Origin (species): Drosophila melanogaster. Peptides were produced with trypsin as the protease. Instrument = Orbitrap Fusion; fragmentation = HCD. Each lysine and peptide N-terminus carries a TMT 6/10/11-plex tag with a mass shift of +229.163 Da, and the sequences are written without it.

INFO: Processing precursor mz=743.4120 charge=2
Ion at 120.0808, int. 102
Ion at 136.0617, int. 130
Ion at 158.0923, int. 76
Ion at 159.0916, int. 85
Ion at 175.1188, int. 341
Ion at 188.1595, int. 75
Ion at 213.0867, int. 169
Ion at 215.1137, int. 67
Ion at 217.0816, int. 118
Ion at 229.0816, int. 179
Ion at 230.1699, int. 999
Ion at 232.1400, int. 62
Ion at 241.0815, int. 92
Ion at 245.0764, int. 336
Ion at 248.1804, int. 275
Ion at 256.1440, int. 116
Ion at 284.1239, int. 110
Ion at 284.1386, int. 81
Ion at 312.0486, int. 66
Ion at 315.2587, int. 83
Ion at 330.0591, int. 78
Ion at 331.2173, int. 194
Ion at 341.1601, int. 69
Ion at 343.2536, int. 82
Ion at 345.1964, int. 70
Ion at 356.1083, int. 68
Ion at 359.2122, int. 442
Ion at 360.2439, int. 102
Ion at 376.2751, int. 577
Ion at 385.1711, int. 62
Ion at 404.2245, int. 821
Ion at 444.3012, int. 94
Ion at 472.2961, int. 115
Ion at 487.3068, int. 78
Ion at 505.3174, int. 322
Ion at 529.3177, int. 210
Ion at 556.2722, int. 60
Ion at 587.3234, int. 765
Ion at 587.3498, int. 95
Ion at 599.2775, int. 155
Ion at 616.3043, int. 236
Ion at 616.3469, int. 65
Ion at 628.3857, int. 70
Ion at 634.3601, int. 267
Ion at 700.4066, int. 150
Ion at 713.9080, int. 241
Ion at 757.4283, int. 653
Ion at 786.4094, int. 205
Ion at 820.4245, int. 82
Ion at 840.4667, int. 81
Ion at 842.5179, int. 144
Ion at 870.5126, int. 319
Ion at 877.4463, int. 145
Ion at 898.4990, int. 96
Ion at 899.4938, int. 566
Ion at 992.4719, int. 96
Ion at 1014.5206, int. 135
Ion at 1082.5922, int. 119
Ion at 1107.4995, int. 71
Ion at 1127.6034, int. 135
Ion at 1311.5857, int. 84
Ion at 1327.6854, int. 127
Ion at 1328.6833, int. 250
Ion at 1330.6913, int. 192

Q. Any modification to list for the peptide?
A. No, none to report.

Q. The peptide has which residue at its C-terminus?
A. Arginine (R).

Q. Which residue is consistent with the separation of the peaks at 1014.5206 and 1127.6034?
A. Between the peaks lies a gap of 113.0828, matching leucine or isoleucine (L/I), for which the residue mass is 113.0841.

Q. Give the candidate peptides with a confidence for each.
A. EIDIGIPDATGR
Est. probability: 0.99

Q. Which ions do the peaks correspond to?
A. y1 175.1188 | y2 232.1400 | y4 404.2245 | y6 616.3043 | y8 786.4094 | y9 899.4938 | y10 1014.5206 | y11 1127.6034 | b1 359.2122 | b2 472.2961 | b3 587.3234 | b4 700.4066 | b5 757.4283 | b6 870.5126 | b8 1082.5922 | y1-NH3 158.0923 | y2-NH3 215.1137 | y6-NH3 599.2775 | a1 331.2173 | a2 444.3012 | a6 842.5179 | internal-PD 213.0867 | internal-PDA 284.1239 | internal-PDAT 385.1711 | tag ion 230.1699